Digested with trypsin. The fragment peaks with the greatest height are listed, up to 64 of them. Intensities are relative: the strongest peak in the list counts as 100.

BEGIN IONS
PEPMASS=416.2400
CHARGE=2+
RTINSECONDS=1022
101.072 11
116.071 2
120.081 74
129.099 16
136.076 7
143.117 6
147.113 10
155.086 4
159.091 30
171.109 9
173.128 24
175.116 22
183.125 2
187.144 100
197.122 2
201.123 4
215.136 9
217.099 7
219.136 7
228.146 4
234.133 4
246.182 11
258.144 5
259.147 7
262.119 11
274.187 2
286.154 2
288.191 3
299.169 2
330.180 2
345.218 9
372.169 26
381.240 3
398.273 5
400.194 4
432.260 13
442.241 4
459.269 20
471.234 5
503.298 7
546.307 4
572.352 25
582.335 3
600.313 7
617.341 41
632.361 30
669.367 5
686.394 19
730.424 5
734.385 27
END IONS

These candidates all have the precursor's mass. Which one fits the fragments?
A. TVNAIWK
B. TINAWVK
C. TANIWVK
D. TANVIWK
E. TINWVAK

B (TINAWVK).

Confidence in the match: firm, 99%
Peak identities: {"y1+": 147.11, "immonium W": 159.09, "a2+": 187.14, "b2+": 215.14, "y2+": 246.18, "internal INA": 299.17, "internal NAW": 372.17, "y3+": 432.26, "internal NAWV": 471.23, "y4+": 503.30, "y5-NH3+": 600.31, "y5+": 617.34, "y6+": 730.42}